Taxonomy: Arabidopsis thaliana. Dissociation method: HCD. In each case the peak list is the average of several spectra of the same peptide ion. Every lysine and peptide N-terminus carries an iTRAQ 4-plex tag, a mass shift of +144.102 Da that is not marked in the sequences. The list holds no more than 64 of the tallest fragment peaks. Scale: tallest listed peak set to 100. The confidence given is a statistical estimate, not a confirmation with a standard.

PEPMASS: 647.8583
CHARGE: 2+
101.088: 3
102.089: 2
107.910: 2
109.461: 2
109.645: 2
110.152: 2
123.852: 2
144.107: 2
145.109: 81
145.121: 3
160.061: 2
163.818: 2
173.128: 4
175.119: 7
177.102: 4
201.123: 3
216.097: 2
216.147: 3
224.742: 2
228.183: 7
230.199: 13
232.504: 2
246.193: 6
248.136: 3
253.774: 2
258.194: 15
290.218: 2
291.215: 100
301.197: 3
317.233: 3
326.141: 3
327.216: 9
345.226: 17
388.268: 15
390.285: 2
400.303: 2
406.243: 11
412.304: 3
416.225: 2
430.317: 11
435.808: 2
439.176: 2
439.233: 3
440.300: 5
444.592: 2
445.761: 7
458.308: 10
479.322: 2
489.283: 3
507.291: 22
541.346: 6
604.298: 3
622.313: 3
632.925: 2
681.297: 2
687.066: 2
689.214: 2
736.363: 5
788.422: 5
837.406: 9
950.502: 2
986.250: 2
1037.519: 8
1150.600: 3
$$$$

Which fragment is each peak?
291.215 → y1 +K
406.243 → y2 +D
507.291 → y3 +T
622.313 → y4 +D
736.363 → y5 +N
837.406 → y6 +T
950.502 → y7 +L
1037.519 → y8 +S
258.194 → b1 +L
345.226 → b2 +S
458.308 → b3 +L
788.422 → b6 +TND
489.283 → y3-H2O
604.298 → y4-H2O
327.216 → b2-H2O
440.300 → b3-H2O
541.346 → b4-H2O
230.199 → a1
317.233 → a2
430.317 → a3
173.128 → internal-SL-CO
201.123 → internal-SL
216.097 → internal-TN
145.109 → intact tag

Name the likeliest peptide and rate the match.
{"LSLTNDTDK": "99%"}

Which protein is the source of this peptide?
Chaperone protein ClpB3, chloroplastic (CLPB3, Q9LF37), residues 503 to 511.

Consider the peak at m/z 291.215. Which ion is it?
m/z 291.215 is identified as y1, representing the last residue (K), charge 1+.

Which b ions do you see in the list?
b1, b2, b3 and b6.